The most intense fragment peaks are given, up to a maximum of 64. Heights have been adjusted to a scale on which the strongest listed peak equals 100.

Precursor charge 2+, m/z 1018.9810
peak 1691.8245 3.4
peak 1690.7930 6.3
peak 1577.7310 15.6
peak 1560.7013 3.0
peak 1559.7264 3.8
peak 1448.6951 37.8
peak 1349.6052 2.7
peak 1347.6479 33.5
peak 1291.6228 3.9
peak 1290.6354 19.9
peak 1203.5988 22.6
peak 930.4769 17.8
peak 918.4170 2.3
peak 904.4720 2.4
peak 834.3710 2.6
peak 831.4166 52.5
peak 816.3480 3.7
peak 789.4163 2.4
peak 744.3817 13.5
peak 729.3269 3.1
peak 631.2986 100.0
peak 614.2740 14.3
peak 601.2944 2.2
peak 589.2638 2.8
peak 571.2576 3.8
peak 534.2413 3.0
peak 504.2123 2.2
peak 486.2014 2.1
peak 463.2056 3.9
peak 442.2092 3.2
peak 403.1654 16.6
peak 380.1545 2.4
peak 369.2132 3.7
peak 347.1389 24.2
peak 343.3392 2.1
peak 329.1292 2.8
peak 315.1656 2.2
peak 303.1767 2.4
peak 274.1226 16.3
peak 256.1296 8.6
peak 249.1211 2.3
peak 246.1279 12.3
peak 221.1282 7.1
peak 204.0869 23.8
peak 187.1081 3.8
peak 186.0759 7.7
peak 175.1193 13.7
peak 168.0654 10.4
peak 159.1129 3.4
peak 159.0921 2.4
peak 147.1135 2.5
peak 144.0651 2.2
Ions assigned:
  175.1193 y(1)
  303.1767 y(2)
  463.2056 y(3)
  534.2413 y(4)
  631.2986 y(5)
  744.3817 y(6)
  831.4166 y(7)
  930.4769 y(8)
  1203.5988 y(10)
  1290.6354 y(11)
  1347.6479 y(12)
  1448.6951 y(13)
  1577.7310 y(14)
  1690.7930 y(15)
  187.1081 b(2)
  347.1389 b(3)
  589.2638 b(5)
  834.3710 b(8)
  614.2740 y(5)-17
  1559.7264 y(14)-18
  1560.7013 y(14)-17
  329.1292 b(3)-18
  442.2092 b(4)-18
  571.2576 b(5)-18
  729.3269 b(7)-18
  816.3480 b(8)-18
  159.1129 a(2)
  246.1279 int. C[Carbamidomethyl]L-28
  274.1226 int. C[Carbamidomethyl]L
  369.2132 int. SLPA
  403.1654 int. C[Carbamidomethyl]LE
  504.2123 int. C[Carbamidomethyl]LET
  159.0921 immonium W
Best hit: SVC[Carbamidomethyl]LETGSWSVSLPAC[Carbamidomethyl]QR
Match confidence: moderate, 75%
Measured neutral mass: 2035.947 Da

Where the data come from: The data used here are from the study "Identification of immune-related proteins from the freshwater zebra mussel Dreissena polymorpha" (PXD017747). The sample was obtained from Dreissena polymorpha. Cleavage enzyme: trypsin. Which instrument? Q Exactive HF.